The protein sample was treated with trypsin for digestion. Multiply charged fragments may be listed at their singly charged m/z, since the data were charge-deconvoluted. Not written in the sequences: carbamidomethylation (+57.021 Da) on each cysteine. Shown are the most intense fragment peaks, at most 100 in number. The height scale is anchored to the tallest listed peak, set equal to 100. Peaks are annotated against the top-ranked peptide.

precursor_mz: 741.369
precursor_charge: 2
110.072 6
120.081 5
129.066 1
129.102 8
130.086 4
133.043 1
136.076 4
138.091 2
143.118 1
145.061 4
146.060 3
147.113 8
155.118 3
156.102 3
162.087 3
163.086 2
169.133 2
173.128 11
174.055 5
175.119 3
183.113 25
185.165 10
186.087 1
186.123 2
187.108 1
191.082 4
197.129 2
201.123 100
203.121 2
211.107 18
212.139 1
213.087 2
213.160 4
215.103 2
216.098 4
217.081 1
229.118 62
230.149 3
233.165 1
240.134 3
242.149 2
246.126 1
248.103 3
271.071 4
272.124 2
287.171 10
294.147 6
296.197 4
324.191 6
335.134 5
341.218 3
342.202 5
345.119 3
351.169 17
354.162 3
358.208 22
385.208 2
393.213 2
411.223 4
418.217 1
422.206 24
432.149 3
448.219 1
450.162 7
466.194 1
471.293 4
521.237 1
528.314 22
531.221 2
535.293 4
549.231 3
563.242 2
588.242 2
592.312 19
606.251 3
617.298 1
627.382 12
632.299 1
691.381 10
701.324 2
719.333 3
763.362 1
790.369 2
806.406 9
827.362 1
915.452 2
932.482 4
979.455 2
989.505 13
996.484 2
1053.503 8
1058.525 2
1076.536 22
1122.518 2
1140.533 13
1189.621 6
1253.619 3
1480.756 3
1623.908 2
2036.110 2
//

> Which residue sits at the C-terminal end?
Lysine (K)

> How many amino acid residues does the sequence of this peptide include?
Peptide length = 14 residues.

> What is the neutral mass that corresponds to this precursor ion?
The value is 1480.723 Da, the product of (m/z − 1.00728) and 2.

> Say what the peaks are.
y1 +K (147.113), y2 +M[+15.9949] (294.147), y3 +G (351.169), y4 +A (422.206), y5 +I (535.293), y6 +G (592.312), y7 +V (691.381), y8 +D (806.406), y9 +W[+3.9949] (996.484), y10 +G (1053.503), y11 +S (1140.533), y12 +I (1253.619), b2 +EV (229.118), b3 +I (342.202), y1-H2O (129.102), y1-NH3 (130.086), y2-CH4SO (230.149), y3-CH4SO (287.171), y4-CH4SO (358.208), y5-CH4SO (471.293), y6-CH4SO (528.314), y7-CH4SO (627.382), y9-CH4SO (932.482), y9-NH3 (979.455), y10-CH4SO (989.505), y11-CH4SO (1076.536), y11-H2O (1122.518), y12-CH4SO (1189.621), b2-H2O (211.107), b3-H2O (324.191), b4-H2O (411.223), a2 (201.123), AG internal (129.066), SG internal (145.061), VI-CO internal (185.165), DV-CO internal (187.108), VI internal (213.160), DV internal (215.103), GIA internal (242.149), GW[+3.9949] internal (248.103), DVG internal (272.124), SGW[+3.9949] internal (335.134), VGIA internal (341.218), DVGI internal (385.208), ISGW[+3.9949] internal (448.219), SGW[+3.9949]D internal (450.162)

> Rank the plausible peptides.
EVISGW[+3.9949]DVGIAGM[+15.9949]K, probable, 90%